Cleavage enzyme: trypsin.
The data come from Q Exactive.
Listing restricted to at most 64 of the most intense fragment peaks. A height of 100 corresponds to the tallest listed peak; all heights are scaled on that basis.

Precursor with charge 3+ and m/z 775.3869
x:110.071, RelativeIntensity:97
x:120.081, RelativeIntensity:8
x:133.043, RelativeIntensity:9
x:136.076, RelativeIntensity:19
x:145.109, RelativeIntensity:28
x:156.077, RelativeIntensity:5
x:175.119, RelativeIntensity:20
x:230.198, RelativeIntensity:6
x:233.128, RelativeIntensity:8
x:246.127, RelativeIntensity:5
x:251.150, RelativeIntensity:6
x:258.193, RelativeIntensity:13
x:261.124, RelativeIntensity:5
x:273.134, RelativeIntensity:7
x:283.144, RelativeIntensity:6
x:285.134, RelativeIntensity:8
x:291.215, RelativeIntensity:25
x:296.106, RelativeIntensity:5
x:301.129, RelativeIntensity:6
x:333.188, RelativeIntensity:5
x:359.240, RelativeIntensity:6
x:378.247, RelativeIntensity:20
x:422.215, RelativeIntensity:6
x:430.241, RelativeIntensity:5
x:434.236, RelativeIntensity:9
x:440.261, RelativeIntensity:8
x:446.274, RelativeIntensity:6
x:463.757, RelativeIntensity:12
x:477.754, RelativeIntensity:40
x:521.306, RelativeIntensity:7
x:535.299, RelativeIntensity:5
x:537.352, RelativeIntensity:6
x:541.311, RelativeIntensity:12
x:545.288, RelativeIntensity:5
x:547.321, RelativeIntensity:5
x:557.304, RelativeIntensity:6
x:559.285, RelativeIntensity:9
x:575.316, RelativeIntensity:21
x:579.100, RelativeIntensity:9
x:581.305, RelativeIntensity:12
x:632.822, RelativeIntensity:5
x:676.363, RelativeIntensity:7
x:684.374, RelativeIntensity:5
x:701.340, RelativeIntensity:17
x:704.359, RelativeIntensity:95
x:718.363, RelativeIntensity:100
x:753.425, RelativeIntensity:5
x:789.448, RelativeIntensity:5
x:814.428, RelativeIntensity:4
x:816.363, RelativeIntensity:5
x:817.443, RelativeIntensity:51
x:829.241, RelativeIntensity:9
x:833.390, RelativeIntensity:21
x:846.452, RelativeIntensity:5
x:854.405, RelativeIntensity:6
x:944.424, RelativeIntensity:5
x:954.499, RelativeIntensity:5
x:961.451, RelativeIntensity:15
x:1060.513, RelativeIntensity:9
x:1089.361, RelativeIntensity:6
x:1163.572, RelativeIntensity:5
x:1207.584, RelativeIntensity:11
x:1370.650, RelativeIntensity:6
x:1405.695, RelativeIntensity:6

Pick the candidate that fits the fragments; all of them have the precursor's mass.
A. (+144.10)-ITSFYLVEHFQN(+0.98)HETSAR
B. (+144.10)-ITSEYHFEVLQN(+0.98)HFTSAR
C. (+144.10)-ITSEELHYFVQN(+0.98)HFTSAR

C ((+144.10)-ITSEELHYFVQN(+0.98)HFTSAR). The b and y ions that match come to 6 for A, 11 for B and 20 for C.

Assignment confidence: 99%
Identified fragments: 718.363 y6, 110.071 imm H, 704.359 b5, 817.443 b6, 477.754 b7^2, 145.109 tag ion, 833.390 y7, 575.316 b4, 175.119 y1, 136.076 imm Y, 701.340 y6-17, 961.451 y8, 258.193 b1, 581.305 y5, 1207.584 y10, 434.236 y4, 1060.513 y9, 559.285 b8^2, 285.134 int. HF, 120.081 imm F, 676.363 a5, 273.134 int. HY-28, 359.240 b2, 230.198 a1, 1370.650 y11, 301.129 int. HY, 251.150 int. LH, 557.304 b4-18, 446.274 b3, 944.424 y8-17, 816.363 y7-17, 789.448 a6, 333.188 y3, 547.321 a4, 954.499 b7, 632.822 b9^2